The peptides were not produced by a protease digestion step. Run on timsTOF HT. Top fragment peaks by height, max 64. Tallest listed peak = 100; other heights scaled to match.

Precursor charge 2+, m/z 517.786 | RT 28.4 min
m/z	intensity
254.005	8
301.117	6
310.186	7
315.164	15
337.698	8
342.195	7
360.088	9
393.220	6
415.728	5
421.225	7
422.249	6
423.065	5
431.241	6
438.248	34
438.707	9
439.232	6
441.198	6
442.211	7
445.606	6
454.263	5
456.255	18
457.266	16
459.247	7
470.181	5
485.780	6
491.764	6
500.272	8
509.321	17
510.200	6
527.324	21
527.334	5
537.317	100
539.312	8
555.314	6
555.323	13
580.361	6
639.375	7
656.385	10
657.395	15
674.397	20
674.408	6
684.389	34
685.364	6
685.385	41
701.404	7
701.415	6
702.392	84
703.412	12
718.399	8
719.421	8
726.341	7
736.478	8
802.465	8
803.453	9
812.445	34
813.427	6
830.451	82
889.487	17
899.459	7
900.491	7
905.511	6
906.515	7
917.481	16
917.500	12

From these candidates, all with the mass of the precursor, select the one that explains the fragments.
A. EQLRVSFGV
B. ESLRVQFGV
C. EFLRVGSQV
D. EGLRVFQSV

Pick D, EGLRVFQSV.

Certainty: 0.99
Fragment assignments: {"315.164": "y3-H2O", "415.728": "b7²⁺", "438.248": "b4-H2O", "439.232": "b4-NH3", "456.255": "b4", "459.247": "b8²⁺", "537.317": "b5-H2O", "555.323": "b5", "674.397": "a6", "685.364": "b6-NH3", "702.392": "b6", "812.445": "b7-H2O", "813.427": "b7-NH3", "830.451": "b7", "889.487": "a8", "905.511": "y8", "917.481": "b8"}